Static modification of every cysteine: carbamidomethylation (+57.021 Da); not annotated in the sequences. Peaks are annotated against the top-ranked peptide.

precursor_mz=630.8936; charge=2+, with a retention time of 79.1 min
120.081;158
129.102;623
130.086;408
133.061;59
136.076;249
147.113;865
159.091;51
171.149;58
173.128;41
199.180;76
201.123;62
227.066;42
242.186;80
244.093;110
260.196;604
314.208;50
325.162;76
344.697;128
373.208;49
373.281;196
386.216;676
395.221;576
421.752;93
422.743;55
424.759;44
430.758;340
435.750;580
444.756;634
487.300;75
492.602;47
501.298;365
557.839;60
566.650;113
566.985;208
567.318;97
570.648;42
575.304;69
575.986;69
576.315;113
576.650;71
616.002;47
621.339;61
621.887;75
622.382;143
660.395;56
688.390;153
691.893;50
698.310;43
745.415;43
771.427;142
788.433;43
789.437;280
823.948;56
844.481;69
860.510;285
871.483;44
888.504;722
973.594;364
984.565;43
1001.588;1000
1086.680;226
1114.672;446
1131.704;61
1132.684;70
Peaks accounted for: 147.113 -> y1, 260.196 -> y2, 373.281 -> y3, 325.162 -> b3, 575.304 -> b5, 688.390 -> b6, 344.697 -> b6(2+), 789.437 -> b7, 395.221 -> b7(2+), 888.504 -> b8, 444.756 -> b8(2+), 1001.588 -> b9, 501.298 -> b9(2+), 1114.672 -> b10, 557.839 -> b10(2+), 129.102 -> y1-H2O, 130.086 -> y1-NH3, 242.186 -> y2-H2O, 771.427 -> b7-H2O, 386.216 -> b7-H2O(2+), 871.483 -> b8-NH3, 435.750 -> b8-H2O(2+), 984.565 -> b9-NH3, 660.395 -> a6, 860.510 -> a8, 973.594 -> a9, 1086.680 -> a10, 621.887 -> p-H2O(2+), 622.382 -> p-NH3(2+), 173.128 -> internal TV-CO, 201.123 -> internal TV, 314.208 -> internal LTV
Possible peptides: {"(pyro)-QGRHLLTVLLK": 0.99}
Mods: cyclisation to pyroglutamate on the N-terminus
Calculated monoisotopic mass: 1259.7714 Da
Mass error: +1.0 ppm
Share of listed intensity explained: 78%
Bonds covered: 7 of 10
Precursor neutral mass: 1259.773 Da
Order not fixed by the main ion series: Q1-R3, H4-L5

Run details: Proteolysis was carried out with trypsin. Measured on Orbitrap Exploris 480 (HCD).